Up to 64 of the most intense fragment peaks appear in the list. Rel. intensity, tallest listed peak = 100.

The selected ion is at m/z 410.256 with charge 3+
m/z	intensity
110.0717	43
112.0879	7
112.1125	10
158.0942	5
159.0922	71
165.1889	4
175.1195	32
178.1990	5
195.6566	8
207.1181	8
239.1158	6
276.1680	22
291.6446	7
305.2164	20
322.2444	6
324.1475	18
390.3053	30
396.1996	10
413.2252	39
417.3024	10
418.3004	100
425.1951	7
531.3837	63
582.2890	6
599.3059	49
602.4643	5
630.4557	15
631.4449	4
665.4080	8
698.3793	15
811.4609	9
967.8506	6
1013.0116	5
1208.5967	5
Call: (+304.21)-ILVWHTR (0.99)
Modifications: a TMTpro tag on the N-terminus | Formula: C52[13C]7H94N14[15N]2O12 | Matched intensity: 89% | Bonds covered: 6 of 6 | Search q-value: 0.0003
Fragment annotation:
110.0717,imm H
112.0879,imm R-NH3
158.0942,y1-NH3
159.0922,imm W
175.1195,y1
207.1181,y3++
239.1158,int. HT
276.1680,y2
291.6446,y4-NH3++
305.2164,intact tag
324.1475,int. WH
390.3053,a1
396.1996,y3-NH3
413.2252,y3
418.3004,b1
425.1951,int. WHT
531.3837,b2
582.2890,y4-NH3
599.3059,y4
602.4643,a3
630.4557,b3
698.3793,y5
811.4609,y6

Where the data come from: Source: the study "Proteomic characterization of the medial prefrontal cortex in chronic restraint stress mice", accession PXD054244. The analysed material came from Mus musculus. Sample details: material: medial prefrontal cortex. Proteins were proteolysed with trypsin. Data acquired on Orbitrap Fusion Lumos.